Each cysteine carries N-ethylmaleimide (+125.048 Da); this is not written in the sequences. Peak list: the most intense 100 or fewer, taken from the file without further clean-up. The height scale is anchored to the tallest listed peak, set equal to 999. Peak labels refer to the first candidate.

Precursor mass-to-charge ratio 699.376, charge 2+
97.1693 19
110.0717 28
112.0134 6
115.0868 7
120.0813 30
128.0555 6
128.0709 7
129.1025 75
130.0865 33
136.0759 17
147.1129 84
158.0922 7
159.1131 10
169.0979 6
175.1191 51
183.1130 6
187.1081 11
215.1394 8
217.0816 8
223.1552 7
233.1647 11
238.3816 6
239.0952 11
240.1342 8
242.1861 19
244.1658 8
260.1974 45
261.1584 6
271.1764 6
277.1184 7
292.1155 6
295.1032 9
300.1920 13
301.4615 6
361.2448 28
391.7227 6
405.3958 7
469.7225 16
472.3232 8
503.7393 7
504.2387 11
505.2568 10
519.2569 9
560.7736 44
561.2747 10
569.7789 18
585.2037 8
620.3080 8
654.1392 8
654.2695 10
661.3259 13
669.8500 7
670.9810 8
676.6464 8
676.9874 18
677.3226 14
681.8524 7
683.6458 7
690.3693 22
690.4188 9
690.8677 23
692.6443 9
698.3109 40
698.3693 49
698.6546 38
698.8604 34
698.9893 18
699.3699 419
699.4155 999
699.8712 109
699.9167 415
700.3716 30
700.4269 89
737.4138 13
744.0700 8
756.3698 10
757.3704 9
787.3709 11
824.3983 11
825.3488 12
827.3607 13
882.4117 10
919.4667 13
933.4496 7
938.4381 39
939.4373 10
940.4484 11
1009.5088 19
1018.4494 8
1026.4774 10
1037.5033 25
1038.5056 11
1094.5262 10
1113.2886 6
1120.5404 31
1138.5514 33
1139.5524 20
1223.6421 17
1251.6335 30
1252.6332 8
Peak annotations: 147.11 (y1 +K); 260.20 (y2 +I); 361.24 (y3 +T); 737.41 (y6 +YNV); 261.16 (b2 +IF); 661.33 (b5 +RED); 824.40 (b6 +Y); 938.44 (b7 +N); 469.72 (b7++); 1037.50 (b8 +V); 519.26 (b8++); 1138.55 (b9 +T); 569.78 (b9++); 1251.63 (b10 +I); 129.10 (y1-H2O); 130.09 (y1-NH3); 242.19 (y2-H2O); 1120.54 (b9-H2O); 560.77 (b9-H2O++); 233.16 (a2); 1009.51 (a8); 1223.64 (a10); 690.37 (p-H2O++); 690.87 (p-NH3++); 699.37 (p++); 215.14 (int TI); 120.08 (F immonium); 136.08 (Y immonium); 561.27 (b9-H2O++ M+1); 699.87 (p++ M+1); 700.37 (p++ M+2); 939.44 (b7 M+1); 940.45 (b7 M+2); 1038.51 (b8 M+1); 1139.55 (b9 M+1); 1252.63 (b10 M+1)
ID: IFREDYNVTIK
Conf.: 0.99
Elemental formula: C64H100N16O19; Calculated mass: 1396.7351 Da; Bond coverage: 7 of 10; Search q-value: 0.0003

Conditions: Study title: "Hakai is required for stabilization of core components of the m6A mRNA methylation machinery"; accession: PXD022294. Taxonomy: Drosophila melanogaster. Recorded for this sample: strain: S2R+; material: cells; genotype: control knockdown (lacZ dsRNA). Proteolytic enzyme: trypsin. The peptide ions were fragmented by HCD; the mass spectrometer was Q Exactive Plus.